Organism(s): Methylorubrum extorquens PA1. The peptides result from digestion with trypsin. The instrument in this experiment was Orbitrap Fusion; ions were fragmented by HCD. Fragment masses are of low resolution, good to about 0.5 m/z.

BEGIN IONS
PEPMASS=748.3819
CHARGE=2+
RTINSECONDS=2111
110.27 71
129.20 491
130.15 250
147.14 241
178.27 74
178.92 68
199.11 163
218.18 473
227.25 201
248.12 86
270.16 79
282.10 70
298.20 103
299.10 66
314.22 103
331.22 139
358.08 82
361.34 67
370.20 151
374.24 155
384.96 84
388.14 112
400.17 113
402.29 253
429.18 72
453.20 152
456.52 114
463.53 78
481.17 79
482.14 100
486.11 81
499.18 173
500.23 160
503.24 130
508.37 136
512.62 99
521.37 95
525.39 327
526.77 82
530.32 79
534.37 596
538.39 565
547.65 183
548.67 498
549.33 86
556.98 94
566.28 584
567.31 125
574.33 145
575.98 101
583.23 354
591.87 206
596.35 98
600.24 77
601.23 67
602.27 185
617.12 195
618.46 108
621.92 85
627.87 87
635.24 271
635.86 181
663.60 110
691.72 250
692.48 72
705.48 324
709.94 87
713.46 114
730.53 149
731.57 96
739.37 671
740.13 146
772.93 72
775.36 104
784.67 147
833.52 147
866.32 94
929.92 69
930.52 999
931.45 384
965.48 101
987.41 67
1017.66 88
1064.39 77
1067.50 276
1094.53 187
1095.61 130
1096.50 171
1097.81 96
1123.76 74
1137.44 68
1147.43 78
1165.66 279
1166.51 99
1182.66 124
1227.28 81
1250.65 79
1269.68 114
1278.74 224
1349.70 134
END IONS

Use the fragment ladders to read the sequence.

The neutral mass is 1494.749 Da for the 2+ precursor at m/z 748.3819.

For the y series, read from the C-terminus and start from water plus a proton (19.018):
y1 147.14: +128.12 = K/Q
y2 218.18: +71.04 = A
y3 331.22: +113.04 = L/I
y4 402.29: +71.07 = A
y6 602.27: +199.98 = perhaps A + E, or L/I + S, or T + V (order unknown)
y8 833.52: +231.25 = perhaps A + C(+57.02) (order unknown)
y9 930.52: +97.00 = P
y10 1067.50: +136.98 = H
y11 1182.66: +115.16 = D
y12 1269.68: +87.02 = S
Spacing between the final y ion and MH+: 226.08 = perhaps E + P, or L/I + L/I (order unknown)

Here is the b series, read from the N-terminus and starting from a proton (1.007):
b2 227.25: +226.24 = perhaps E + P, or L/I + L/I (order unknown)
b3 314.22: +86.97 = S
b4 429.18: +114.96 = D
b5 566.28: +137.10 = H
b 965.48: +399.20 = unidentified residues
b 1094.53: +129.05 = E
b 1278.74: +184.21 = perhaps A + L/I, or P + S (order unknown)
b 1349.70: +70.96 = A
What is left from the last b ion to MH+ less water: 128.05 = K/Q

b 965.48 plus y 602.27 differs from the neutral mass plus two protons by 70.99 = A

What the steps support is [226.24]SDHP[231.25]AEALA(K/Q); they leave the rest open. Any L could be I.

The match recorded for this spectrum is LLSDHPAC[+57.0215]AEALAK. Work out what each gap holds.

Gap 226.24 -> LL (226.168)
Gap 231.25 -> AC[+57.0215] (231.068)
Its calculated mass is 1494.750 Da, and the precursor gives 1494.749.

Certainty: 0.99
Assigned peaks: 110.27 -> immonium H | 129.20 -> y1-H2O | 147.14 -> y1 | 199.11 -> a2 | 218.18 -> y2 | 227.25 -> b2 | 314.22 -> b3 | 331.22 -> y3 | 402.29 -> y4 | 429.18 -> b4 | 525.39 -> y10-H2O^2 | 534.37 -> y10^2 | 538.39 -> a5 | 566.28 -> b5 | 567.31 -> b5 13C | 591.87 -> y11^2 | 602.27 -> y6 | 739.37 -> prec-H2O^2 | 833.52 -> y8 | 930.52 -> y9 | 931.45 -> y9 13C | 965.48 -> b9 | 1067.50 -> y10 | 1094.53 -> b10 | 1095.61 -> b10 13C | 1147.43 -> b11-H2O | 1182.66 -> y11 | 1250.65 -> a12 | 1269.68 -> y12 | 1278.74 -> b12 | 1349.70 -> b13